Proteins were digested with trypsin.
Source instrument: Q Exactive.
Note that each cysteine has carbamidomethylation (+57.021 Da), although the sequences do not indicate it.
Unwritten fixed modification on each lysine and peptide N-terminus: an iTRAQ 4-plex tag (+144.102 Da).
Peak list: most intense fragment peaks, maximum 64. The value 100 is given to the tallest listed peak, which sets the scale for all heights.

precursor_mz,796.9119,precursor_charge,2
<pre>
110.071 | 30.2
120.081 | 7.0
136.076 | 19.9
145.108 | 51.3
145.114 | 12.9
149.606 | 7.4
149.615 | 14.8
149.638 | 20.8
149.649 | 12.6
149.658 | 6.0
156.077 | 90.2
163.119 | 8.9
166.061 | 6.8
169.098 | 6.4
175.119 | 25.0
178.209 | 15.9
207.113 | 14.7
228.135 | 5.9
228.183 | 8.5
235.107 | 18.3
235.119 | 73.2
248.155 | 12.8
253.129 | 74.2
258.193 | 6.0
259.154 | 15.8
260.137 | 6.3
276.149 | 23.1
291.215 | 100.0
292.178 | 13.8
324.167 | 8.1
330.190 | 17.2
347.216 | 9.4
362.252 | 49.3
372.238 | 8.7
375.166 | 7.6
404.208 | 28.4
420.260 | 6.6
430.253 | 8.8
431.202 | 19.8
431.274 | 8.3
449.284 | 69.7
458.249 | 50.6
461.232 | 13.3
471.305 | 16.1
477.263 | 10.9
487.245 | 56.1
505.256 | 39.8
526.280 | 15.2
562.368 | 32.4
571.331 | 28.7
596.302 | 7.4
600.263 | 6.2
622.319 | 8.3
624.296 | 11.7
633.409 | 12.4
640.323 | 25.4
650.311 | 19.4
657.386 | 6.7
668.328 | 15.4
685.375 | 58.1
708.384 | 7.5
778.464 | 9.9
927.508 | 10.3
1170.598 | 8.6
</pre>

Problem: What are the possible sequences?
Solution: {"NAQLNIEQDVAPH": 0.99}

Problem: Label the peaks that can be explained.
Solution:
156.077	y1
253.129	y2
235.119	y2-H2O
685.375	b5
145.108	intact tag
458.249	b3
110.071	imm. H
571.331	b4
330.190	b2
259.154	b1
927.508	b7
430.253	a3
1170.598	b9
324.167	y3
657.386	a5

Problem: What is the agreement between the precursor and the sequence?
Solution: Error +1.0 ppm vs. calculated m/z 796.9111.

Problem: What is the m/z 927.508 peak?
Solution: m/z 927.508 is identified as b7, representing the first 7 residues (NAQLNIE), charge 1+.